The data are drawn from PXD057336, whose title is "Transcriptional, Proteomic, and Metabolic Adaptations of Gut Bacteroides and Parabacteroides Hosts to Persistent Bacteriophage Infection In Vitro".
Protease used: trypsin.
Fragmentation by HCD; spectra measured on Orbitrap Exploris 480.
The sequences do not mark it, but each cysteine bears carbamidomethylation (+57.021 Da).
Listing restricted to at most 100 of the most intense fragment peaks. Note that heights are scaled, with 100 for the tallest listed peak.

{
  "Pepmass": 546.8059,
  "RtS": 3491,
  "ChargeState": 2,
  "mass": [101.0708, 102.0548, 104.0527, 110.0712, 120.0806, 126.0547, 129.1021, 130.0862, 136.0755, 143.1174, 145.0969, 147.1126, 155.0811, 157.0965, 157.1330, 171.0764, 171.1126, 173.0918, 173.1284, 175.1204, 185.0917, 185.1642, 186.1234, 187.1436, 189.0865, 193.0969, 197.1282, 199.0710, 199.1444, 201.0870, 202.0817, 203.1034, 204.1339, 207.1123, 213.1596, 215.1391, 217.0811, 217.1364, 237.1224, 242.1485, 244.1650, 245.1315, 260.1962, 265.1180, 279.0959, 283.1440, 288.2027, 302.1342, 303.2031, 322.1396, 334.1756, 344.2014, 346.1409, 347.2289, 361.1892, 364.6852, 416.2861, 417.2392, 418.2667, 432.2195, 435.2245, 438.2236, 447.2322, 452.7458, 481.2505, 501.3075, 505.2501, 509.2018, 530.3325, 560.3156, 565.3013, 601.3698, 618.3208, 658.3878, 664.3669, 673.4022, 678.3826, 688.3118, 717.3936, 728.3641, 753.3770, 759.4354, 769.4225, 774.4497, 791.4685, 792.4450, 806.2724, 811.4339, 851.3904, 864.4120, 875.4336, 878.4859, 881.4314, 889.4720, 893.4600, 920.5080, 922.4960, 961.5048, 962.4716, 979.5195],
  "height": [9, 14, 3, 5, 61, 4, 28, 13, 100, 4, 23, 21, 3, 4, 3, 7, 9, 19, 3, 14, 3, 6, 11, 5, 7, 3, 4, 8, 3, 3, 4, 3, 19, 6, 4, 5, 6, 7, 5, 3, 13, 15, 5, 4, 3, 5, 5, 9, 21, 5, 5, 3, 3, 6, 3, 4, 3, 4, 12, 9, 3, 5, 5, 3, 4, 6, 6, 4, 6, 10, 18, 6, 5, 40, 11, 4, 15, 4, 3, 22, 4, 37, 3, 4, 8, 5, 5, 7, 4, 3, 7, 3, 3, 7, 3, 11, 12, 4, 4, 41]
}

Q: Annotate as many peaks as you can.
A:
175.12 → y1 +R
417.24 → y3 +IE
530.33 → y4 +I
601.37 → y5 +A
658.39 → y6 +G
759.44 → y7 +T
922.50 → y8 +Y
979.52 → y9 +G
171.11 → b2 +IG
334.18 → b3 +Y
435.22 → b4 +T
452.75 → y8-H2O++
961.50 → y9-H2O
481.25 → y9-H2O++
143.12 → a2
242.15 → int. GAI
322.14 → int. GYT
102.05 → imm E
136.08 → imm Y

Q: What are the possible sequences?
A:
#1 IGYTGAIIER, probability 0.99
Probable second peptide in the scan: ESFYM(+15.99)ASLK (2+), giving y1 147.11, b2 217.08, y2 260.20, y3 347.23, y4 418.27, y5 565.30, y6 728.36, y7 875.43